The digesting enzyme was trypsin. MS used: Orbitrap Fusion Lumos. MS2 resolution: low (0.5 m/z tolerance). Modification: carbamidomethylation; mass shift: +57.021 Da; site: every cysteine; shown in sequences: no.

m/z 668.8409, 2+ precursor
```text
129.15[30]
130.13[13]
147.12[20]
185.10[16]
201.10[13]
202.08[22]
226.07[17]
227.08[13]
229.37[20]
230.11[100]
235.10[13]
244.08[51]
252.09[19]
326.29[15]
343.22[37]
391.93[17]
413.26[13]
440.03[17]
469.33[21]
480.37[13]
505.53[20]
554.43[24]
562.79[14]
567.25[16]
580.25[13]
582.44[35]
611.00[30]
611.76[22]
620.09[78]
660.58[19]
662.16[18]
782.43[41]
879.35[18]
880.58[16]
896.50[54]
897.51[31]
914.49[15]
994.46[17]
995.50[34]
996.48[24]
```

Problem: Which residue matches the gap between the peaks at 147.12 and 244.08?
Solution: The residue matching the gap of 96.96 is proline (P), residue mass 97.05.

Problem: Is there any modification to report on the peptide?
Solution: Yes, the peptide has phosphorylation on S9.

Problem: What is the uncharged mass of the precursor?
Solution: The calculation (m/z − 1.00728) × 2 returns 1335.667 Da.

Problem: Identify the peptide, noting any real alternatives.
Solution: NDINSILRS(ph)PK (confidence 99%)

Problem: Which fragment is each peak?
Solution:
129.15 → y1-H2O+
147.12 → y1+
202.08 → a2+
226.07 → y2-H2O+
230.11 → b2+
244.08 → y2+
326.29 → b3-NH3+
343.22 → b3+
391.93 → y7-H3PO4++
469.33 → y4-H3PO4+
505.53 → y9-H3PO4++
554.43 → y9++
562.79 → y10-H3PO4++
567.25 → y4+
582.44 → y5-H3PO4+
620.09 → parent-H3PO4++
782.43 → y7-H3PO4+
896.50 → y8-H3PO4+
897.51 → y8-H3PO4+ isotope
994.46 → y8+
995.50 → b9-H3PO4+
996.48 → b9-H3PO4+ isotope

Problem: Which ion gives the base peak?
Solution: m/z 230.11 is identified as b2+, representing the first 2 residues (ND), charge 1+.